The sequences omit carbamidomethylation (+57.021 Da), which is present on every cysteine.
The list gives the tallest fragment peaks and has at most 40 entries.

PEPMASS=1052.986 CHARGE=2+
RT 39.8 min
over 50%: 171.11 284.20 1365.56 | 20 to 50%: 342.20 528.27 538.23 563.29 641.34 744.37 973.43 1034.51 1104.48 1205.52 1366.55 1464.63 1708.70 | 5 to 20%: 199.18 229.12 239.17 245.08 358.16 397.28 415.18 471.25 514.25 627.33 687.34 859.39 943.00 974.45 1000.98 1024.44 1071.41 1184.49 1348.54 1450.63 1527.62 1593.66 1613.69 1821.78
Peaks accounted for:
| m/z | ion |
|---|---|
| 687.34 | y6 |
| 744.37 | y7 |
| 859.39 | y8 |
| 973.43 | y9 |
| 1104.48 | y10 |
| 1205.52 | y11 |
| 1365.56 | y12 |
| 1464.63 | y13 |
| 1593.66 | y14 |
| 1708.70 | y15 |
| 1821.78 | y16 |
| 171.11 | b2 |
| 284.20 | b3 |
| 397.28 | b4 |
| 641.34 | b6 |
| 1348.54 | y12-NH3 |
| 229.12 | internal-ID |
| 245.08 | internal-DE |
| 342.20 | internal-LID |
| 358.16 | internal-IDE |
Plausible peptides: {"AVLIDEVCTMNDGPHSALY": "high"}
PTMs: only the fixed ones
Calculated monoisotopic mass: 2103.9605 Da
Share of listed intensity explained: 65%
Backbone bonds with an ion: 12 of 18
Source protein: Pumilio homolog 1 (PUM1, Q14671)
Location: 1095-1113
Neutral mass: 2103.957 Da

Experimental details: The origin of the sample is Homo sapiens. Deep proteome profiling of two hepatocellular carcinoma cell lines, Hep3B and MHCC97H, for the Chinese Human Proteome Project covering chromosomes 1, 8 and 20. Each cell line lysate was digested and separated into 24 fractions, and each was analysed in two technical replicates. Conditions of this sample: run type: fraction series; strain: Hep3B; material: cells; health: hepatocellular carcinoma; method: Q Exactive, data-dependent LC-MS/MS; fraction: fraction 3. Acquired with HCD fragmentation.